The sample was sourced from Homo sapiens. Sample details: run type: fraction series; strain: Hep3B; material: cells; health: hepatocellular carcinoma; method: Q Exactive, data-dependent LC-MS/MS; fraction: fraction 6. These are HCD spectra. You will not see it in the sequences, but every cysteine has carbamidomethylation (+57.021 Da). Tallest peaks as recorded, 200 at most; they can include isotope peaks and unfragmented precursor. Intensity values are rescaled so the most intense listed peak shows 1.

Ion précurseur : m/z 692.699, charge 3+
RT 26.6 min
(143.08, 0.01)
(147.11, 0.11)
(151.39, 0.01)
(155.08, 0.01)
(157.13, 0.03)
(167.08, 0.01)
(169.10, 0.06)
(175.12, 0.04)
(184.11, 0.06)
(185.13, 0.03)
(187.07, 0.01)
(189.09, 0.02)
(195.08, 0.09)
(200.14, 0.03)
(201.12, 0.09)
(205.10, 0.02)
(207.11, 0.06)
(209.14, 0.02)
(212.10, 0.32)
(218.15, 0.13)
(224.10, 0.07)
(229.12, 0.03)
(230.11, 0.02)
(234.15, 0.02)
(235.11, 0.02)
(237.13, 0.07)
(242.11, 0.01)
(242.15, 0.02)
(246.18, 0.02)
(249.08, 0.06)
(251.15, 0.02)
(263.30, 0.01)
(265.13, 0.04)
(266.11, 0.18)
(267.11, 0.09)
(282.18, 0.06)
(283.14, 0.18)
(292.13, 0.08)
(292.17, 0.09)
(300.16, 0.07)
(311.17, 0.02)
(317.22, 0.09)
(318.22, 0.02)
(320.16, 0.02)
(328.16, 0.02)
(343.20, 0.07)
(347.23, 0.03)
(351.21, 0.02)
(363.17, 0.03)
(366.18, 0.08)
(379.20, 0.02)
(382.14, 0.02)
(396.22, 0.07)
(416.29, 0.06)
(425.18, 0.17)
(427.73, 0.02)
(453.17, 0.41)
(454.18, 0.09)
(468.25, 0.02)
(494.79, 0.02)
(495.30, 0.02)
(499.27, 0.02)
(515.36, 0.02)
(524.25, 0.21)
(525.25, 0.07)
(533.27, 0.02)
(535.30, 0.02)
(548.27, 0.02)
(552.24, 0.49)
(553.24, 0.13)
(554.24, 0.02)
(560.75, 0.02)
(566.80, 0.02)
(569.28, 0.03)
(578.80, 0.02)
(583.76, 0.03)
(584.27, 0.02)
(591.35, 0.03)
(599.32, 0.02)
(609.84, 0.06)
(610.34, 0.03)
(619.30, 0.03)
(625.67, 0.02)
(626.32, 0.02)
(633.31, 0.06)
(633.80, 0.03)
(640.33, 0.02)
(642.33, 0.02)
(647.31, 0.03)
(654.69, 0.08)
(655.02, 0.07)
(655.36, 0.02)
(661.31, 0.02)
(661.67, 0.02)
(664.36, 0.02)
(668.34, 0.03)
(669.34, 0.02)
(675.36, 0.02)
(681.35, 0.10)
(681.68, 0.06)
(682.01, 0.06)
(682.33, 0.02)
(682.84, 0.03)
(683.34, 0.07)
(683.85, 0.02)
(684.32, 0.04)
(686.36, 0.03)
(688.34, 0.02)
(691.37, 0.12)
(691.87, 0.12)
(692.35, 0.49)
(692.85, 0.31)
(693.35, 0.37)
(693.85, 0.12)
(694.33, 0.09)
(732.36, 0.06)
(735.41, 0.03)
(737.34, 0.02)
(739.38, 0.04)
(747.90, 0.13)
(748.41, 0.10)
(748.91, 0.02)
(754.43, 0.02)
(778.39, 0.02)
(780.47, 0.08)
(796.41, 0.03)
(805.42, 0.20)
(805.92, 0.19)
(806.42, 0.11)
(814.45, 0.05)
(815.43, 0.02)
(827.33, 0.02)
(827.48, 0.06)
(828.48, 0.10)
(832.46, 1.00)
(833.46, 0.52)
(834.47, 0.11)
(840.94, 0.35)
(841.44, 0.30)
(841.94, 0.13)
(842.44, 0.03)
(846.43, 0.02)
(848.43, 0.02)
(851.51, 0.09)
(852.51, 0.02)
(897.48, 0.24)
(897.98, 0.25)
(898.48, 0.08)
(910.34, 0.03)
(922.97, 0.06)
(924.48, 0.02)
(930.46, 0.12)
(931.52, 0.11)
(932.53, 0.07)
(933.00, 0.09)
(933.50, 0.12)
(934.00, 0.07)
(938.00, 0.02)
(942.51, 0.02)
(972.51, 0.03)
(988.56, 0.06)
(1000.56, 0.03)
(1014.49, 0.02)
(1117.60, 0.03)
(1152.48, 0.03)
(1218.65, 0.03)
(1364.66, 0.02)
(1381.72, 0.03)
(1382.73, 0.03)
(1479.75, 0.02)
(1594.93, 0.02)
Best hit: NPALADIYTEHAHQVVVAK, 0.99
Mods: none
Chemical formula: C93H146N26O28
Calculated monoisotopic mass: 2075.0800 Da
Matched intensity: 35%
Backbone bonds with an ion: 17 of 18
From protein: WD repeat-containing protein 1 (WDR1, O75083)
Position in protein: 47-65
Protein's organism: Homo sapiens
Order not shown by the fragments: H13-Q14
Assigned peaks: 147.11 = y1, 184.11 = a2, 195.08 = b2-NH3, 200.14 = y2-H2O, 201.12 = y2-NH3, 212.10 = b2, 218.15 = y2, 265.13 = b3-H2O, 266.11 = b3-NH3, 282.18 = internal PAL, 283.14 = b3, 300.16 = internal LAD, 317.22 = y3, 318.22 = y3 isotope, 379.20 = b4-NH3, 396.22 = b4, 416.29 = y4, 468.25 = internal PALAD, 494.79 = y9²⁺, 495.30 = y9²⁺ isotope, 515.36 = y5, 609.84 = y11²⁺, 610.34 = y11²⁺ isotope, 654.69 = y18³⁺, 655.02 = y18³⁺ isotope, 655.36 = y18³⁺ 2nd isotope, 682.84 = y12-NH3²⁺, 739.38 = y13-NH3²⁺, 747.90 = y13²⁺, 748.41 = y13²⁺ isotope, 748.91 = y13²⁺ 2nd isotope, 780.47 = y7, 796.41 = y14-H2O²⁺, 805.42 = y14²⁺, 805.92 = y14²⁺ isotope, 806.42 = y14²⁺ 2nd isotope, 840.94 = y15²⁺, 841.44 = y15²⁺ isotope, 841.94 = y15²⁺ 2nd isotope, 842.44 = y15²⁺ 3rd isotope, 851.51 = y8, 852.51 = y8 isotope, 897.48 = y16²⁺, 924.48 = y17-NH3²⁺, 933.00 = y17²⁺, 933.50 = y17²⁺ isotope, 934.00 = y17²⁺ 2nd isotope, 972.51 = y18-H2O²⁺, 988.56 = y9, 1117.60 = y10, 1218.65 = y11, 1381.72 = y12, 1382.73 = y12 isotope